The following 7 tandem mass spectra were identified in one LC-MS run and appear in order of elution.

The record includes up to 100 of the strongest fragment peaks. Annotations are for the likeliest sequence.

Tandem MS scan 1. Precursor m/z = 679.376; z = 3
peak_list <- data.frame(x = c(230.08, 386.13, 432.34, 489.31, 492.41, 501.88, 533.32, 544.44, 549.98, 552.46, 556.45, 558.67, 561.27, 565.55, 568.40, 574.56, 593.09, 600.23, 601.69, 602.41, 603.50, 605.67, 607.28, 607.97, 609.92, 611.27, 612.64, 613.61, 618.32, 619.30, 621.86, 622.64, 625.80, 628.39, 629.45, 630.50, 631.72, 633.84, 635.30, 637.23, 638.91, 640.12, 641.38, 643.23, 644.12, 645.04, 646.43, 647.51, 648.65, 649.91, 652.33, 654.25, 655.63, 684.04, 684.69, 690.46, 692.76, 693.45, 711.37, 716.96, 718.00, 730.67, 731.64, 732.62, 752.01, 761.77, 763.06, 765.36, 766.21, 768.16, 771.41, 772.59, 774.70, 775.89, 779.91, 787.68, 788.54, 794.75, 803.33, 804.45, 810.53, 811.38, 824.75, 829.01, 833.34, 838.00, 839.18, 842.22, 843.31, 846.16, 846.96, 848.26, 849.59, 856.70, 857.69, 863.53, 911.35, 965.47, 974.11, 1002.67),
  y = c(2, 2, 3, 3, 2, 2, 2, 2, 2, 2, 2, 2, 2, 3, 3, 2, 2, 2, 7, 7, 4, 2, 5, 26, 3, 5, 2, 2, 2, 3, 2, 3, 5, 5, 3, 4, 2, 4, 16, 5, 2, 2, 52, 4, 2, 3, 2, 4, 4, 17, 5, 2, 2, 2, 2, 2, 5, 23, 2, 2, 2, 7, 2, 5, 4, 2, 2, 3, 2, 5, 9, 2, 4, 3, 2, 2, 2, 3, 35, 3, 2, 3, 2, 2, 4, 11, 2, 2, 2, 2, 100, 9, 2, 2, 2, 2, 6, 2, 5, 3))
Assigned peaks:
ion	m/z
y(5)+	602.41
y(9)+	1002.67
y(15)++	803.33
y(16)++ +S	846.96
y(18)+++ +TK	641.38
b(4)+	432.34
b(6)+ +GY	652.33
Sequences that fit:
  DTKSGYPATLGSKKITNVR (99%)
Modifications: none; Theoretical neutral mass: 2035.1062 Da

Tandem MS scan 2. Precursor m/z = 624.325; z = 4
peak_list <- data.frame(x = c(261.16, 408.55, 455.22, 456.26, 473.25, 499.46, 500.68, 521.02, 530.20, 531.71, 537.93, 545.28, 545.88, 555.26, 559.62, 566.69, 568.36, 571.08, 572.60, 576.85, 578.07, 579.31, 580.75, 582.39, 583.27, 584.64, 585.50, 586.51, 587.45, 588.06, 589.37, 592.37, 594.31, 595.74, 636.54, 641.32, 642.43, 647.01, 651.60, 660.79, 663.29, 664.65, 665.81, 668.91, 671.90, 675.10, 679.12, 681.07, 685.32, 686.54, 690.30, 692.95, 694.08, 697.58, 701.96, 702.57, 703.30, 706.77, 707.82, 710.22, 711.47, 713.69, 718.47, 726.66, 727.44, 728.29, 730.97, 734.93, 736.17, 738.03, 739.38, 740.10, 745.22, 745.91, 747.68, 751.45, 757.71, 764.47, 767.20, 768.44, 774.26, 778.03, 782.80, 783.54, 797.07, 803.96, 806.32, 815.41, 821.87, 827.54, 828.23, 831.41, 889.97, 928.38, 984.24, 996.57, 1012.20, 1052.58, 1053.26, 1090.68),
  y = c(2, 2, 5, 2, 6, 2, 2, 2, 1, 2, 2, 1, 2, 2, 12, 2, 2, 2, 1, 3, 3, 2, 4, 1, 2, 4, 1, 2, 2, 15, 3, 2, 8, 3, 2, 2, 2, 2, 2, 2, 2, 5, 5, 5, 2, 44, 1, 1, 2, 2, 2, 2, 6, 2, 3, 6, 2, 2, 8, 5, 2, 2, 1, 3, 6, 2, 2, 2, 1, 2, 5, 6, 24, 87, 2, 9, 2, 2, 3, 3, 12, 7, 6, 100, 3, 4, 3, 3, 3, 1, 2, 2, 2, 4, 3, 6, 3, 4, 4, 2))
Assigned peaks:
ion	m/z
y(2)+ +LE	261.16
y(4)+ +PD	473.25
y(20)+++	751.45
b(7)+	815.41
b(18)+++	675.10
y(4)-H2O+	455.22
y(4)-H2O+ isotope	456.26
Sequences that fit:
  DKHASFEPIKKEKESVPAPDLE (98%)
Modifications: none; Theoretical neutral mass: 2493.2751 Da

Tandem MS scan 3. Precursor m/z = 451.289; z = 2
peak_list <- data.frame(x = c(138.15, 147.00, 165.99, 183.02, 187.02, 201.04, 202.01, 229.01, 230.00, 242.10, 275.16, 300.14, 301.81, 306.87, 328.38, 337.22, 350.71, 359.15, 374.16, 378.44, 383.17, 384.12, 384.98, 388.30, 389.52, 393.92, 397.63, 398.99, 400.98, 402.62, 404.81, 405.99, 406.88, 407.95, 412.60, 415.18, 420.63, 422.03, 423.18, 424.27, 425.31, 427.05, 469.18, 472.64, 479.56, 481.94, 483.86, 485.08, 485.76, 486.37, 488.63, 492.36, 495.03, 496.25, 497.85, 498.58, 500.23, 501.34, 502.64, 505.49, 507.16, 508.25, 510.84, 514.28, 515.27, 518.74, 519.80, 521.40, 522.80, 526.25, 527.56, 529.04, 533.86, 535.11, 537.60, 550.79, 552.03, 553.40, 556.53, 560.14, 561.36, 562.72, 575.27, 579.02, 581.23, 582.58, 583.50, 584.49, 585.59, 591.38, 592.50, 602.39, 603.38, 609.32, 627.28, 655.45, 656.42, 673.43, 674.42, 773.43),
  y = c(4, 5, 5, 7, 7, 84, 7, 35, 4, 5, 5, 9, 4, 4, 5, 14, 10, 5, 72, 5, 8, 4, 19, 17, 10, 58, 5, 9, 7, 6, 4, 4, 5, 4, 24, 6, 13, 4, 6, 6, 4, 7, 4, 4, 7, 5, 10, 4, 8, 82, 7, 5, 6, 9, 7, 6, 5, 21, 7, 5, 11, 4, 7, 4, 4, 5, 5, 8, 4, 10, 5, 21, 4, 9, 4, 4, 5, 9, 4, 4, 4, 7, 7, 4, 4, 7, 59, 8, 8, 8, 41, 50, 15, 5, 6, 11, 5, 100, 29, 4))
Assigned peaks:
ion	m/z
y(1)+ +K	147.00
y(2)+ +K	275.16
y(3)+ +L	388.30
y(4)+ +L	501.34
y(5)+ +T	602.39
y(6)+ +A	673.43
y(6)++	337.22
y(7)++ +L	393.92
b(2)+ +DL	229.01
b(3)+ +A	300.14
b(5)+ +TL	514.28
b(6)+ +L	627.28
y(6)-H2O+	655.45
b(4)-H2O+	383.17
b(5)-H2O+	496.25
b(6)-H2O+	609.32
a(2)+	201.04
y(5)+ isotope	603.38
y(6)+ isotope	674.42
Sequences that fit:
  DLATLLKK (99%)
Modifications: none; Theoretical neutral mass: 900.5644 Da

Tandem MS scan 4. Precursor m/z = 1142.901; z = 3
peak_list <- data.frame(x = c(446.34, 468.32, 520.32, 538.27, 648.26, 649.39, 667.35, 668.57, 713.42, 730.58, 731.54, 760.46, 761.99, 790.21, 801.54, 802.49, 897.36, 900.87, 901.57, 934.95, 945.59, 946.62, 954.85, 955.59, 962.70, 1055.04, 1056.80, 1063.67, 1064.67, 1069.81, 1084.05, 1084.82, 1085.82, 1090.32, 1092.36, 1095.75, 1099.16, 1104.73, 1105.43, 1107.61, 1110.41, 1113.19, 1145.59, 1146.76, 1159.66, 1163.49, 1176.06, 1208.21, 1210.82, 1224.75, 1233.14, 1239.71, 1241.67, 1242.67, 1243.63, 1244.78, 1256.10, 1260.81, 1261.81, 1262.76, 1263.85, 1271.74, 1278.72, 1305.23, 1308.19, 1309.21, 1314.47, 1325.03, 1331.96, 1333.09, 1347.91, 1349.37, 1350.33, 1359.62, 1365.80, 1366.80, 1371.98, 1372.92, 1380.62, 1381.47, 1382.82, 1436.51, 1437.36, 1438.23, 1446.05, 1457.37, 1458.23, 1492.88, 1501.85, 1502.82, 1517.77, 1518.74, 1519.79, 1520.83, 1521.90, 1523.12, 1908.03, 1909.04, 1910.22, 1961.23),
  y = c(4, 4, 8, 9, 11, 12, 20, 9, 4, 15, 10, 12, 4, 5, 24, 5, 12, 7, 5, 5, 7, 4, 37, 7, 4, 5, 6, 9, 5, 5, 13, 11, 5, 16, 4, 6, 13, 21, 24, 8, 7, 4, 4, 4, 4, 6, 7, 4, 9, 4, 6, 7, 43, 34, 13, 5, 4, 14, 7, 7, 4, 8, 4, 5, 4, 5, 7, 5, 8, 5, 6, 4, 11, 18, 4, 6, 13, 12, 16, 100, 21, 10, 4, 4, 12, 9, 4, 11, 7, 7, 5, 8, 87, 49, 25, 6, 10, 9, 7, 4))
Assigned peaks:
ion	m/z
y(7)+	730.58
y(8)+ +A	801.54
y(10)+ +YV	1063.67
y(12)+ +NT	1278.72
y(13)+ +S	1365.80
y(15)+ +PG	1519.79
y(15)++	760.46
y(21)++	1084.05
y(25)++	1233.14
y(28)++ +PPT	1380.62
y(30)++ +FE	1518.74
y(32)+++ +FK	1104.73
b(4)+	538.27
b(5)+ +E	667.35
b(8)+ +PPT	962.70
b(17)++	897.36
b(18)+ +D	1908.03
b(18)++	954.85
b(26)++	1349.37
y(7)-NH3+	713.42
y(11)-H2O+	1146.76
y(15)-H2O+	1501.85
y(15)-NH3+	1502.82
y(28)-H2O++	1371.98
y(29)-H2O++	1436.51
b(4)-H2O+	520.32
b(5)-H2O+	649.39
b(12)+ or y(12)-H2O+	1260.81
y(8)+ isotope	802.49
y(10)+ isotope	1064.67
y(15)+ isotope	1520.83
b(18)+ isotope	1909.04
Sequences that fit:
  DFKFEPPTGAGLPSKGYDPGSNTYVAPSSVNVK (90%)
Modifications: none; Theoretical neutral mass: 3425.6780 Da

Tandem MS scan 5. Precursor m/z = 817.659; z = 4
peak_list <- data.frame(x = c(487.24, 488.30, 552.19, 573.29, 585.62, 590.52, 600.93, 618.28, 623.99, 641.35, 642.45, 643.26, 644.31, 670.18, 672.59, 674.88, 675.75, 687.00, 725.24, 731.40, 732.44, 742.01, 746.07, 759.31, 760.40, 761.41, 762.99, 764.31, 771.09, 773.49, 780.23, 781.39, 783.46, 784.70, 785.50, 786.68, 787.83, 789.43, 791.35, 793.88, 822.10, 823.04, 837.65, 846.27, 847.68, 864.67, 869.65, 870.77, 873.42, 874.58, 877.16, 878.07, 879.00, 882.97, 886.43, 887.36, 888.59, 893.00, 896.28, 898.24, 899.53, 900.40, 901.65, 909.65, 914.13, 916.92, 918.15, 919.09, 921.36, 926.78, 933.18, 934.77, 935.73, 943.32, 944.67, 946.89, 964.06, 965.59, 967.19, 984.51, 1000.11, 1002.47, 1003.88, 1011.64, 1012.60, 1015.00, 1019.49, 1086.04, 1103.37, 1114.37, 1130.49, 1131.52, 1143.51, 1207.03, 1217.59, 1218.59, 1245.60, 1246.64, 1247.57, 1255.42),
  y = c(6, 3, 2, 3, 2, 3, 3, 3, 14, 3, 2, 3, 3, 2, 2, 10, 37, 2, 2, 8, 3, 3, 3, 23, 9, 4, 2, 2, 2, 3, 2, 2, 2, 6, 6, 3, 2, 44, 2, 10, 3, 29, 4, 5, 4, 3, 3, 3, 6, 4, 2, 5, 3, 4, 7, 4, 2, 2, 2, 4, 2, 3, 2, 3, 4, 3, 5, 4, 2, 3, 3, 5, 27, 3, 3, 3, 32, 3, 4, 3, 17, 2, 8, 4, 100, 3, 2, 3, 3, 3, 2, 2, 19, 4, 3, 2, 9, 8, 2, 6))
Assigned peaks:
ion	m/z
y(10)+	1019.49
y(14)++	793.88
b(5)+	573.29
b(6)+ +W	759.31
b(8)+ +PK	984.51
b(11)+ +GGF	1245.60
y(7)-NH3+	789.43
a(6)+	731.40
b(6)+ isotope	760.40
b(11)+ isotope	1246.64
Sequences that fit:
  DRPFGWPKGGFPGPQGPFYC[Carbamidomethyl]GVGTGRVFAR (99%)
Modifications: carbamidomethylation on C20; Theoretical neutral mass: 3266.5985 Da

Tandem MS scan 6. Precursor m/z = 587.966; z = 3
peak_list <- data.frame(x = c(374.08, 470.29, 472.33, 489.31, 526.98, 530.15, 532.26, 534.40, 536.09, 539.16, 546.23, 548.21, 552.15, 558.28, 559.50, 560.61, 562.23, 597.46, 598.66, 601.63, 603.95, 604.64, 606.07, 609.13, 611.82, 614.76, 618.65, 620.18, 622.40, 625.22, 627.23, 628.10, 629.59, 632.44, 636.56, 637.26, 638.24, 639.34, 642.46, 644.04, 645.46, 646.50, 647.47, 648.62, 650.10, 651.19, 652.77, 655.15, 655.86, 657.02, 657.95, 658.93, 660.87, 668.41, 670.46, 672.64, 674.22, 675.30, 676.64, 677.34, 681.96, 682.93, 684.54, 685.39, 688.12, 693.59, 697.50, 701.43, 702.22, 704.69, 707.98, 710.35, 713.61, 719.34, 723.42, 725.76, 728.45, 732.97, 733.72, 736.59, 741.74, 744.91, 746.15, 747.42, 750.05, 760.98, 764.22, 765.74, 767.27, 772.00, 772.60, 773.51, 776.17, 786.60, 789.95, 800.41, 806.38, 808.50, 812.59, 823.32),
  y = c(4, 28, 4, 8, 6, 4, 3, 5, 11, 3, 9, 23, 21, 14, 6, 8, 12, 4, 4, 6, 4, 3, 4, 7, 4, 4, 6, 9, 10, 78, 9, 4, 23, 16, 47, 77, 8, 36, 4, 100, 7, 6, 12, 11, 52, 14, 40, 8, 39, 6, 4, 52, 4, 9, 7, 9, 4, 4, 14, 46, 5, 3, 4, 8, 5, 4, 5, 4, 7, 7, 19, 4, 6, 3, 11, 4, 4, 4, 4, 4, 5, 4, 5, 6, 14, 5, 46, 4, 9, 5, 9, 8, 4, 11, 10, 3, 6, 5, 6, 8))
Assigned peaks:
ion	m/z
y(8)+	728.45
y(10)++ +PN	470.29
y(14)++	685.39
y(15)++ +Y	767.27
b(7)+	823.32
Sequences that fit:
  DNYGPYLPNVGPKISGA (90%)
Modifications: none; Theoretical neutral mass: 1760.8733 Da

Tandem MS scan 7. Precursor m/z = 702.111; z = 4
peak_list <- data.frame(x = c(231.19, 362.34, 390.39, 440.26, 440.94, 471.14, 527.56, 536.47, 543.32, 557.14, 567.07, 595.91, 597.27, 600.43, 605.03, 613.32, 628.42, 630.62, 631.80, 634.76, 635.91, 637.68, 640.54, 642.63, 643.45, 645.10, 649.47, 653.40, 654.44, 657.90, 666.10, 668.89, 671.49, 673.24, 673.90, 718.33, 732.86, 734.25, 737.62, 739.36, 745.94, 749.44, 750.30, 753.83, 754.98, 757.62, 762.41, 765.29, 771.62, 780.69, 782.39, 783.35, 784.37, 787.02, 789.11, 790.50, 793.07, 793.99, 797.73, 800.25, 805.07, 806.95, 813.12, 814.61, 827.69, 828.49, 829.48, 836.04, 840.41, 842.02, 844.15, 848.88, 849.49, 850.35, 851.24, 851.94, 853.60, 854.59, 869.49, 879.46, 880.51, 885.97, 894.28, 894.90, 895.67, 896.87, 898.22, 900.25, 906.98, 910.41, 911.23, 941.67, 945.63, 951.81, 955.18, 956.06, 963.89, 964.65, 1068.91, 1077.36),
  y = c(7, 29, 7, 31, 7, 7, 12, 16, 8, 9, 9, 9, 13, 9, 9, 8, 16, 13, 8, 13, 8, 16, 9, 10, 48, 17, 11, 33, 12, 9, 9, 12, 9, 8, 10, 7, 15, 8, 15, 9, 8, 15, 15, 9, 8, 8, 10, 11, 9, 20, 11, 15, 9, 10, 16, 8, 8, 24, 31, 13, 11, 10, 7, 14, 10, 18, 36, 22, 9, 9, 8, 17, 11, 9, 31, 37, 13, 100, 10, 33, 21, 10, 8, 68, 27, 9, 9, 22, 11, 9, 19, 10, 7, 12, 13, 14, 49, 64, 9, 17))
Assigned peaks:
ion	m/z
y(3)+ +PFV	362.34
y(5)+ +YK	653.40
y(6)+ +E	782.39
y(7)+ +P	879.46
y(7)++	440.26
y(11)++	732.86
y(12)++ +E	797.73
y(14)++ +II	910.41
b(2)+ +DD	231.19
b(5)+ +AKL	543.32
b(14)++	906.98
b(15)++ +N	963.89
b(17)++ +PE	1077.36
b(15)+++ or a(6)+	643.45
b(6)+ or b(11)++	671.49
y(5)+ isotope	654.44
y(7)+ isotope	880.51
Sequences that fit:
  DDAKLKEWIIEREWNPEYKPFV (99%)
Modifications: none; Theoretical neutral mass: 2804.4174 Da

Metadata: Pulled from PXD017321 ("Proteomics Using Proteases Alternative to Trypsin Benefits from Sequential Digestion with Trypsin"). The biological source of the sample is Schizosaccharomyces pombe OY26. Conditions of this sample: strain: oy26; material: whole cell lysate; extract: in-gel digest with AspN. Digestion of the proteins employed Asp-N. Data were collected with CID fragmentation on LTQ Orbitrap Elite. Expect fragment mass errors of up to 0.5 m/z.